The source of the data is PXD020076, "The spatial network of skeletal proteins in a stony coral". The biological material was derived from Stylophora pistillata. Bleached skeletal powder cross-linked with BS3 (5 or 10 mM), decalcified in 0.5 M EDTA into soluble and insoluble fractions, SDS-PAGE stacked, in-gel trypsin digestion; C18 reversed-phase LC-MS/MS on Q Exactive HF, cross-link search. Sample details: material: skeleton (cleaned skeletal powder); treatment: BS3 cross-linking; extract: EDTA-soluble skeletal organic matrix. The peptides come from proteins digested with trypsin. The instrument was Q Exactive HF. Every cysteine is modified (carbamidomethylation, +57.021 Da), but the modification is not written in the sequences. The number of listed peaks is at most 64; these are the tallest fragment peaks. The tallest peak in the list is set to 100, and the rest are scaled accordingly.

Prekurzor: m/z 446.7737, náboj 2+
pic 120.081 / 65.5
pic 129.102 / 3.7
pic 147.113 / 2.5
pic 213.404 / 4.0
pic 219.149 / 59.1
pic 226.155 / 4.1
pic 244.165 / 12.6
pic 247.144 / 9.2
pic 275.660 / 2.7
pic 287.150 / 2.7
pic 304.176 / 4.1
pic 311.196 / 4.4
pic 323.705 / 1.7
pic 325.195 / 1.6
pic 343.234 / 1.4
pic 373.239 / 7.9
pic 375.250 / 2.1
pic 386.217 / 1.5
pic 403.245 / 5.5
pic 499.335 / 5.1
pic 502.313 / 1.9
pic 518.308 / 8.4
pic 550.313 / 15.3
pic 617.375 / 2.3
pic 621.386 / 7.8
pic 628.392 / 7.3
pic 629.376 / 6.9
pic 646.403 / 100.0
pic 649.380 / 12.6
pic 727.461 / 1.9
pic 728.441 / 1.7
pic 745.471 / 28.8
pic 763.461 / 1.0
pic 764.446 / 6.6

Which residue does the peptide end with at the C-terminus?
Lysine [K].

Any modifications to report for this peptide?
No, nothing to report.

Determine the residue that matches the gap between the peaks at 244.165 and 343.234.
Spacing 99.069 -> valine (V), residue mass 99.068.

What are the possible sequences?
* FVFRVPK: secure, 99%

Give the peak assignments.
120.081: imm F; 129.102: y1-H2O; 147.113: y1; 219.149: a2; 226.155: y2-H2O; 244.165: y2; 247.144: b2; 275.660: b4 2+; 304.176: internal FR; 323.705: y5 2+; 325.195: b5 2+; 343.234: y3; 373.239: y6 2+; 403.245: internal VFR; 499.335: y4; 502.313: internal VFRV; 550.313: b4; 621.386: a5; 629.376: y5-NH3; 646.403: y5; 649.380: b5; 728.441: y6-NH3; 745.471: y6

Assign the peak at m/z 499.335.
The peak at m/z 499.335 is assigned to y4, which represents the last 4 residues (RVPK), charge 1+.

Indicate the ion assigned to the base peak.
m/z 646.403 is assigned as y5, that is, the last 5 residues (FRVPK), charge 1+.

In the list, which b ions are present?
b2, b4 and b5.

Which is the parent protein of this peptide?
Uncharacterized protein (AWC38_SpisGene3547, A0A2B4SRX6), residues 353 to 359.